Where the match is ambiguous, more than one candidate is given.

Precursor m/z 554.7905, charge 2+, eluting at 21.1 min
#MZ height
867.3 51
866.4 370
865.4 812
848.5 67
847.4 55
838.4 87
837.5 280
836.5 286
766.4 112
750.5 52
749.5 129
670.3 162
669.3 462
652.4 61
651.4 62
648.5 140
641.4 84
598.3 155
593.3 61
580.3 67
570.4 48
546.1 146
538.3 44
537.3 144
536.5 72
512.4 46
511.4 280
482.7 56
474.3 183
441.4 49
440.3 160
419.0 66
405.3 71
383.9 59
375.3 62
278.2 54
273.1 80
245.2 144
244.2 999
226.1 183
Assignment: SGQSTHAPVPK, 0.99
Formula: C47H77N15O16 | Calculated monoisotopic mass: 1107.5673 Da | Intensity explained: 78% | Bonds covered: 7 of 10 | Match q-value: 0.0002 | Stretches of unproven order: S1-Q3, P10-K11
Annotated peaks:
- 244.2: y2
- 440.3: y4
- 511.4: y5
- 648.5: y6
- 749.5: y7
- 836.5: y8
- 419.0: y8^2+
- 273.1: b3
- 598.3: b6
- 669.3: b7
- 766.4: b8
- 865.4: b9
- 226.1: y2-H2O
- 580.3: b6-H2O
- 651.4: b7-H2O
- 847.4: b9-H2O
- 848.5: b9-NH3
- 570.4: a6
- 641.4: a7
- 546.1: precursor-H2O^2+
- 441.4: y4 isotope
- 512.4: y5 isotope
- 670.3: b7 isotope
- 750.5: y7 isotope
- 866.4: b9 isotope

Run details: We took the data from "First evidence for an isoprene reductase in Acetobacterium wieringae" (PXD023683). Experimental condition: organism: enrichment culture (Acetobacterium wieringae and Comamonas sp.); material: cells; medium: H2/bicarbonate minimal medium; treatment: isoprene; time: 10 days. Digestion protease: trypsin. Spectra were recorded on Orbitrap Fusion Lumos using HCD fragmentation. Fragment tolerance: 0.5 m/z.